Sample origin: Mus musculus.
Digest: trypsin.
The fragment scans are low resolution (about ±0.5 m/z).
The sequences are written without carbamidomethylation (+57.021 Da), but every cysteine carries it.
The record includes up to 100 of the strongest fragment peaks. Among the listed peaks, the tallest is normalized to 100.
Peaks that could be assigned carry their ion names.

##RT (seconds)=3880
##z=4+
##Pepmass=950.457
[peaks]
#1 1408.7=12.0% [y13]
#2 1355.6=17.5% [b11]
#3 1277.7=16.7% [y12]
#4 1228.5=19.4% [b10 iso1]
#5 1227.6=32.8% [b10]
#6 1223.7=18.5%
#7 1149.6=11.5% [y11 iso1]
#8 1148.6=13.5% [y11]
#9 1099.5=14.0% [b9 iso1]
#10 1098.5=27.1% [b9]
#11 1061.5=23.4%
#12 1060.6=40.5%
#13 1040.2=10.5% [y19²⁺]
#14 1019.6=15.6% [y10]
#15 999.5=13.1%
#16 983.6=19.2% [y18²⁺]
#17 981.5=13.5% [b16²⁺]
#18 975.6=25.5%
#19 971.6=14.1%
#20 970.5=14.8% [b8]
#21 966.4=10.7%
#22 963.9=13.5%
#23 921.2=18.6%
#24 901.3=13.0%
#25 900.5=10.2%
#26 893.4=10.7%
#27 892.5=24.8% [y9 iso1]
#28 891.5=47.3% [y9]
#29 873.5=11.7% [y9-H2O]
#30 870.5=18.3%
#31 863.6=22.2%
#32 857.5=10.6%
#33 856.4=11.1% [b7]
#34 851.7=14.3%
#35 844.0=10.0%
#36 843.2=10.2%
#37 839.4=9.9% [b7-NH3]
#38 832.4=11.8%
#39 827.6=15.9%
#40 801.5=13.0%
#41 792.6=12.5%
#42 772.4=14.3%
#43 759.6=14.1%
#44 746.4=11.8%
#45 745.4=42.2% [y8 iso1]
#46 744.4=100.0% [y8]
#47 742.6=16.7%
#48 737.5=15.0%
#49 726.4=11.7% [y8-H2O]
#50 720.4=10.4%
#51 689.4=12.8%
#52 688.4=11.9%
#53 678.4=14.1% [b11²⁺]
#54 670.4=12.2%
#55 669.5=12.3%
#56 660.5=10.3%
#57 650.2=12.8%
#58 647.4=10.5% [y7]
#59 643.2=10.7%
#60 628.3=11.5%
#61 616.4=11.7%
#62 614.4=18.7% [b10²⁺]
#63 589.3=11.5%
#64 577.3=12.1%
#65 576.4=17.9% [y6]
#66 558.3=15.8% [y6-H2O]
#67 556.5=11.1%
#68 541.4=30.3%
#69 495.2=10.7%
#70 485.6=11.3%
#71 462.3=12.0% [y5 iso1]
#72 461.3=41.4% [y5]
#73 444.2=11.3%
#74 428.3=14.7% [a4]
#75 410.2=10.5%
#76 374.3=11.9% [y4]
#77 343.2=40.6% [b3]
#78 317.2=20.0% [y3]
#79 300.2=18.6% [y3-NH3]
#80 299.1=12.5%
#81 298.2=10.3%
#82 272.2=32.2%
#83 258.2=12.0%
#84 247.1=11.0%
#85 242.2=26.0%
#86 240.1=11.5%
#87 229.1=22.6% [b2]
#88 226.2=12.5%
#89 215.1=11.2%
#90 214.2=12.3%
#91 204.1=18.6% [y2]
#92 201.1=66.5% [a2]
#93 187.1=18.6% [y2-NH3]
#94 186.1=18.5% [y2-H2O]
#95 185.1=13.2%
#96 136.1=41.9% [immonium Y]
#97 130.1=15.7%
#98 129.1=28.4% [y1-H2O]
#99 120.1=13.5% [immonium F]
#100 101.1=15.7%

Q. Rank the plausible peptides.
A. DLNLERDNQEQYTTIQIANMMEEKFPADSGLGK
How sure: 99%
Lower-ranked matches: none in contention

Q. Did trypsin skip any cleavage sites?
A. It contains 2, located after R6 and K24.

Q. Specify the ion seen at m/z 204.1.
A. Peak at m/z 204.1, assigned y2: the last 2 residues (GK), charge 1+.